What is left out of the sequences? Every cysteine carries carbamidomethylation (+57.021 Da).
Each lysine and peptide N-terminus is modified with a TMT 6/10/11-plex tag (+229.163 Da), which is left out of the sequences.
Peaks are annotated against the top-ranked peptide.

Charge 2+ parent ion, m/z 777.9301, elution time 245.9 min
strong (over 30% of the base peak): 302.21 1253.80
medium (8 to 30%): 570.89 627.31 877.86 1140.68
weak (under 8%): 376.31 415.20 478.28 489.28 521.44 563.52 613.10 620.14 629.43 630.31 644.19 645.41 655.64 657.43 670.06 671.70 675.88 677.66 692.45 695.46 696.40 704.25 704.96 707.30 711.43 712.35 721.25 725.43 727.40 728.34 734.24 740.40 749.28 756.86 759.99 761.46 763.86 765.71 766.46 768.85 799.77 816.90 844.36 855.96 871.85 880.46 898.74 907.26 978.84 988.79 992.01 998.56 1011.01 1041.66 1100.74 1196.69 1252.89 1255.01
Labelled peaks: 302.21 -> y2, 415.20 -> y3, 627.31 -> y5, 711.43 -> b5, 1041.66 -> b8, 1140.68 -> b9, 1253.80 -> b10, 712.35 -> b5+i
Peptide: EPVGVCGIVIPW [near certain, 99%]
Formula: C70[13C]4H116N15[15N]O18S
Monoisotopic mass: 1553.8479 Da
Error: -1.4 ppm
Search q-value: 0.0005
Specificity: one end was not made by the enzyme

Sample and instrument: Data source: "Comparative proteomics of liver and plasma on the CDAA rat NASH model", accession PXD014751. The material is from Rattus norvegicus. The protease here was trypsin. Fragmentation: CID; instrument: Orbitrap Fusion Lumos. Fragments were measured at unit resolution, so match them within 0.5 m/z.